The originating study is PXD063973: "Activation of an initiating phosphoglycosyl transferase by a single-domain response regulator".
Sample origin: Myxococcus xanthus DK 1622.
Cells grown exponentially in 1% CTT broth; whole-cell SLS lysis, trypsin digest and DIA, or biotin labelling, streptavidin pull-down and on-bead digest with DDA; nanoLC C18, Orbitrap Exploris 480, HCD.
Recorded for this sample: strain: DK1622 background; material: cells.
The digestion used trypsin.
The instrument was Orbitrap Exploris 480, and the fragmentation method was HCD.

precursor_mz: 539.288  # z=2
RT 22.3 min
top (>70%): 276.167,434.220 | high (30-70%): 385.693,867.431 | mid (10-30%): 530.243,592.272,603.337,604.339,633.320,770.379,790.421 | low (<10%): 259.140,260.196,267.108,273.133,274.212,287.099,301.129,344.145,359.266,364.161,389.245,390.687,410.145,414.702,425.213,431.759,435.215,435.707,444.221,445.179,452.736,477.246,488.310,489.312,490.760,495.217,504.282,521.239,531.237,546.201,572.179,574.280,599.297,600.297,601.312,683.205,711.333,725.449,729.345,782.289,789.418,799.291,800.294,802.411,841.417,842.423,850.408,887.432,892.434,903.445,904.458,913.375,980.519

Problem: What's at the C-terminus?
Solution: Arginine, symbol R.

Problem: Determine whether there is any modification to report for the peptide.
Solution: No modifications to list.

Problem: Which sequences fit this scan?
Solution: PLPHELDTR (prob. 99%)

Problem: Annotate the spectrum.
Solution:
259.140  y2-NH3
267.108  internal-HE
276.167  y2
364.161  internal-PHE
385.693  y6++
425.213  y7-H2O++
434.220  y7++
477.246  internal-LPHE
490.760  y8++
495.217  internal-HELD
504.282  y4
592.272  internal-PHELD
633.320  y5
770.379  y6
802.411  b7
850.408  y7-NH3
867.431  y7
980.519  y8

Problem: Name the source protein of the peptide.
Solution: Uncharacterized protein (MXAN_5190, Q1D1Y0), residues 39 to 47.

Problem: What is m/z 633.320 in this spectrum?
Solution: m/z 633.320 represents y5, namely the last 5 residues (ELDTR), charge 1+.

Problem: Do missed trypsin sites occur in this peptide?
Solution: Count: 0.